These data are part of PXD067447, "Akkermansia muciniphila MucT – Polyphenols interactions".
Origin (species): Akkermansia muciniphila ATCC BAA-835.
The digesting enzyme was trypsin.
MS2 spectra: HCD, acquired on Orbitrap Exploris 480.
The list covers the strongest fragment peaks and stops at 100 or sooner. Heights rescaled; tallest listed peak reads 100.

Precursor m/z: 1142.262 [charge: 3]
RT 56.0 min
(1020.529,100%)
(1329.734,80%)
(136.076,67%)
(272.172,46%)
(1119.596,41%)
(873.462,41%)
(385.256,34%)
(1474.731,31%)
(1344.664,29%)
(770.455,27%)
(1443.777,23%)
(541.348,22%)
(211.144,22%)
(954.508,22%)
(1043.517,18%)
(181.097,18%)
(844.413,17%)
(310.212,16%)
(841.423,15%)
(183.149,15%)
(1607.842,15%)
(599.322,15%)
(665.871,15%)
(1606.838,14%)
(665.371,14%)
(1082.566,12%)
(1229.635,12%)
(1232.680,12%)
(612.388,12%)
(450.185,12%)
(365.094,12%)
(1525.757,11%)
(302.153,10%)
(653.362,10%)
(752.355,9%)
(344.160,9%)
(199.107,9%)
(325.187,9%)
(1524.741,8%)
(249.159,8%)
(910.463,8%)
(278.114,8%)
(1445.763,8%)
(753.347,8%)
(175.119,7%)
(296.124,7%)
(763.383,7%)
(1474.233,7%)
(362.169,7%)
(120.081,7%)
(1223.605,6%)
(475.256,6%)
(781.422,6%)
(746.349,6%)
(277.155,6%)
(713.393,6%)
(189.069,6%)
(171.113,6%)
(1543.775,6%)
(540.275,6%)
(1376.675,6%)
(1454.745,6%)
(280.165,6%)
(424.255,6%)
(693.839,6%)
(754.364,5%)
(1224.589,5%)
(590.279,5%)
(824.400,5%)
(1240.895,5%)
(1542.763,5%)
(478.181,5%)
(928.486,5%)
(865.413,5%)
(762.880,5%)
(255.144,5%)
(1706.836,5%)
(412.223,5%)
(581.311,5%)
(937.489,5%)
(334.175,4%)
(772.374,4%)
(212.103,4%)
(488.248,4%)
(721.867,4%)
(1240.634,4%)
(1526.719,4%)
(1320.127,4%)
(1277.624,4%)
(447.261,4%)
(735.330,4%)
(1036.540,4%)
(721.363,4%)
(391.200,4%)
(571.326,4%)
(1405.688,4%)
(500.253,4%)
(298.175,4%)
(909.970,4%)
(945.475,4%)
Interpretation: MGIPTVNGAIQFDPTYIYNPLVFCGTAGVIPR - highly likely
Formula: C158H242N38O43S2; Monoisotopic mass: 3423.7359 Da; Bond coverage: 23 of 31; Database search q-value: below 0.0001; Protein: Phosphoribosylformylglycinamidine synthase subunit PurL (purL, B2UP02); Species: Akkermansia muciniphila; Neutral mass: 3423.764 Da; Stretches of unproven order: M1-G2, P4-T5, N7-A9, P14-T15, Y16-I17, G25-T26, G28-V29
Identified fragments:
  175.119 y1+
  272.172 y2+
  385.256 y3+
  541.348 y5+
  612.388 y6+
  770.455 y8+
  873.462 y9+
  1020.529 y10+
  1119.596 y11+
  1232.680 y12+
  1329.734 y13+
  665.371 y13++
  1443.777 y14+
  1606.838 y15+
  189.069 b2+
  302.153 b3+
  500.253 b5+
  599.322 b6+
  841.423 b9+
  954.508 b10+
  1082.566 b11+
  1229.635 b12+
  1344.664 b13+
  1542.763 b15+
  255.144 y2-NH3+
  713.393 y14-H2O++
  1454.745 y27-NH3++
  581.311 b6-H2O+
  824.400 b9-NH3+
  937.489 b10-NH3+
  1524.741 b15-H2O+
  571.326 a6+
  171.113 int GI
  181.097 int PT-H2O
  183.149 int IP-CO
  199.107 int PT
  211.144 int IP
  212.103 int NP
  249.159 int YI-CO
  277.155 int YI
  278.114 int YN
  280.165 int PTV-H2O
  298.175 int PTV
  310.212 int PLV
  325.187 int NPL
  344.160 int PTY-H2O
  362.169 int PTY
  391.200 int IYN
  424.255 int NPLV
  475.256 int PTYI
  488.248 int IYNP
  540.275 int PTVNGA
  120.081 F immonium
  136.076 Y immonium
  665.871 y13++ 13C
  1525.757 b15-H2O+ 13C
  1543.775 b15+ 13C
  1607.842 y15+ 13C